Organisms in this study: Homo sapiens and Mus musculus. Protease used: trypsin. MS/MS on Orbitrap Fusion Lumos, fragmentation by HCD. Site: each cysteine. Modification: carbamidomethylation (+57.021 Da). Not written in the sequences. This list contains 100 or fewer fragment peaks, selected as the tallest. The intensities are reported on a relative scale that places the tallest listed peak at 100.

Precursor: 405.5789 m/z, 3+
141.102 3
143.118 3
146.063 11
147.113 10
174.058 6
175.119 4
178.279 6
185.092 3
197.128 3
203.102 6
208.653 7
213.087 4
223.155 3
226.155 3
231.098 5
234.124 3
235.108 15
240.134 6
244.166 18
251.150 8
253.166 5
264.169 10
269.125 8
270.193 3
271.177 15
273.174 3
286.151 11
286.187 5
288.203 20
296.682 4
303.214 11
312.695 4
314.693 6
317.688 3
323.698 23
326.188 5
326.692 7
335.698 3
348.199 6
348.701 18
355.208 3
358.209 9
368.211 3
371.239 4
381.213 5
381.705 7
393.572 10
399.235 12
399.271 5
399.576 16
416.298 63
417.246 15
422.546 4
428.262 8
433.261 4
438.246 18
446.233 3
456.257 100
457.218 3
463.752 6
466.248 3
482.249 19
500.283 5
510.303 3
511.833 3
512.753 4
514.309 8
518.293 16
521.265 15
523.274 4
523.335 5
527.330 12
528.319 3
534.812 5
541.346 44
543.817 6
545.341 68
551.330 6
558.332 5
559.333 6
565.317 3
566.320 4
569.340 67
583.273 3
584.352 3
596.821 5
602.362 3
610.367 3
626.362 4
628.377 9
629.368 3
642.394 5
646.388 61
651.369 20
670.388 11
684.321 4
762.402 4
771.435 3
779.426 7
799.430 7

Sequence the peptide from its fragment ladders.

The precursor ion (m/z 405.5789, charge 3+) has a neutral mass of 1213.715 Da.

y ions, from the C-terminus, starting at water plus a proton (19.018):
y1 147.113: +128.095 = K
y2 303.214: +156.101 = R
y3 416.298: +113.084 = L/I
y4 545.341: +129.043 = E
y5 646.388: +101.047 = T
The gap from the last y ion to the whole peptide (MH+) is 568.33, which corresponds to a gap of unknown composition

b fragments, read from the N-terminus, starting with one proton (1.007):
b2 286.151: +285.144 = a gap that may be E + R, or V + W (this step gives no order)
b3 399.235: +113.084 = L/I
b4 456.257: +57.022 = G
b5 569.340: +113.083 = L/I
b6 670.388: +101.048 = T
b7 799.430: +129.042 = E
Final b -> MH+ less water: 397.28 = a gap of unknown composition

What the steps support is [gap 285.144]LGLTELRK; they leave the rest open. Read L as L or I.

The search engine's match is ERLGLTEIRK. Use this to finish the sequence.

285.144: ER, 285.144 by calculation
Whole peptide: calculated 1213.714 Da, measured 1213.715.

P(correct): 0.99
Ion assignments: 147.113 (y1) | 203.102 (int(TE-CO)) | 208.653 (y3^2) | 213.087 (int(TE-H2O)) | 231.098 (int(TE)) | 264.169 (y4-H2O^2) | 269.125 (b2-NH3) | 270.193 (int(RL)) | 273.174 (y4^2) | 286.151 (b2) | 286.187 (y2-NH3) | 303.214 (y2) | 314.693 (y5-H2O^2) | 323.698 (y5^2) | 326.692 (b6-H2O^2) | 335.698 (b6^2) | 371.239 (a3) | 399.235 (b3) | 399.271 (y3-NH3) | 399.576 (precursor-H2O^3) | 416.298 (y3) | 428.262 (a4) | 438.246 (b4-H2O) | 456.257 (b4) | 500.283 (int(TEIR)) | 527.330 (y4-H2O) | 528.319 (y4-NH3) | 534.812 (b9^2) | 541.346 (a5) | 545.341 (y4) | 551.330 (b5-H2O) | 569.340 (b5) | 628.377 (y5-H2O) | 629.368 (y5-NH3) | 642.394 (a6) | 646.388 (y5) | 670.388 (b6) | 771.435 (a7) | 799.430 (b7)